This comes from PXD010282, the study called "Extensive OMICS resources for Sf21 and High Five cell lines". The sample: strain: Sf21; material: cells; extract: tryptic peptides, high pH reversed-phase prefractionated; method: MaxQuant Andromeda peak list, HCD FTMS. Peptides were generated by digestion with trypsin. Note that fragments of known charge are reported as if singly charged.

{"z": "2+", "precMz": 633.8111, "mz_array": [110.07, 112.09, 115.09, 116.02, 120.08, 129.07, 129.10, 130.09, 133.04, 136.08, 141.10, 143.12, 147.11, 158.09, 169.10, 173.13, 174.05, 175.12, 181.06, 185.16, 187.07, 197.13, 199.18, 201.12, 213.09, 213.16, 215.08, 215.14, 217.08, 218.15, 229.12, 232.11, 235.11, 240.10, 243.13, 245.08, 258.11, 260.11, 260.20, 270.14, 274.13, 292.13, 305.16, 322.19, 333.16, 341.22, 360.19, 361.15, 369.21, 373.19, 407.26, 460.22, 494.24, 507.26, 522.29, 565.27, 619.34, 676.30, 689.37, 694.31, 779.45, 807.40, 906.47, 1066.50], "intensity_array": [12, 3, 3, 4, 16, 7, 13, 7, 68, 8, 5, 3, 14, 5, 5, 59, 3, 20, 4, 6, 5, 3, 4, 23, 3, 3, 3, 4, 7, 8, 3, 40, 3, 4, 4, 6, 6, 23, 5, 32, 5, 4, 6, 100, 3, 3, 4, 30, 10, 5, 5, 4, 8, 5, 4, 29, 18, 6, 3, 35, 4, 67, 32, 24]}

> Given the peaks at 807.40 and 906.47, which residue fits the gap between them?
With a residue mass of 99.07, valine (V) matches the gap of 99.07.

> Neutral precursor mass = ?
The m/z less the proton mass (1.00728), all multiplied by 2, is 1265.608 Da.

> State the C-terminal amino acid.
Residue: arginine (R).

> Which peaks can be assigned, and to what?
175.12 is y1 +R, 322.19 is y2 +F, 494.24 is y4 +GD, 565.27 is y5 +A, 694.31 is y6 +E, 807.40 is y7 +I, 906.47 is y8 +V, 1066.50 is y9 +C(cam), 201.12 is b2 +SL, 361.15 is b3 +C(cam), 460.22 is b4 +V, 158.09 is y1-17, 305.16 is y2-17, 676.30 is y6-18, 173.13 is a2, 333.16 is a3, 129.07 is int(AG), 185.16 is int(VI-28), 213.16 is int(VI), 215.14 is int(IE-28), 232.11 is int(C(cam)V-28), 240.10 is int(EAG-18), 243.13 is int(IE), 258.11 is int(EAG), 260.11 is int(C(cam)V), 373.19 is int(LC(cam)V), 112.09 is Imm-R-17, 120.08 is Imm-F, 133.04 is Imm-C(cam)

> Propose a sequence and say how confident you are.
SLC(cam)VIEAGDFR
Confidence: 0.99